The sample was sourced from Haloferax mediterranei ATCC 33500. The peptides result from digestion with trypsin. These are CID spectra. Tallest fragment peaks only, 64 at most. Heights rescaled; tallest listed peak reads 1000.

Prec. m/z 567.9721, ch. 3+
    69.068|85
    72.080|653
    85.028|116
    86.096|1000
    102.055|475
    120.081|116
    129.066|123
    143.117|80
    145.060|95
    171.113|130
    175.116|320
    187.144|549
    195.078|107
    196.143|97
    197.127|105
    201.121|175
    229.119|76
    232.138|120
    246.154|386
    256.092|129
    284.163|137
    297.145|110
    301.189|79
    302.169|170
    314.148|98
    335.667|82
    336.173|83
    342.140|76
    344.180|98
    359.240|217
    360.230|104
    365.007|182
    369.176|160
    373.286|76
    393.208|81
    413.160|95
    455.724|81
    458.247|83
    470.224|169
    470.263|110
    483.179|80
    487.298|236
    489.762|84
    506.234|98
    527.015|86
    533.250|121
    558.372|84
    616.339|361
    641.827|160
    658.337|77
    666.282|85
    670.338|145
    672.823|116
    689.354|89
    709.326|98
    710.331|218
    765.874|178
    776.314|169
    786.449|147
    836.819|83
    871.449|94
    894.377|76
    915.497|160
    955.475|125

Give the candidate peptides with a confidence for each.
- TLSGELSVEGIEQLAR	0.99

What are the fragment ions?
72.08 V immonium; 86.10 L/I immonium; 102.06 E immonium; 143.12 internal GI-CO; 145.06 internal SG; 171.11 internal GI; 175.12 y1; 187.14 a2; 197.13 b2-H2O; 201.12 internal LS; 229.12 internal VE; 246.15 y2; 284.16 b3-H2O; 302.17 b3; 359.24 y3; 458.25 y8++; 470.22 b5-H2O; 470.26 y4-NH3; 487.30 y4; 616.34 y5; 670.34 b7-H2O; 786.45 y7; 915.50 y8; 955.48 b10-H2O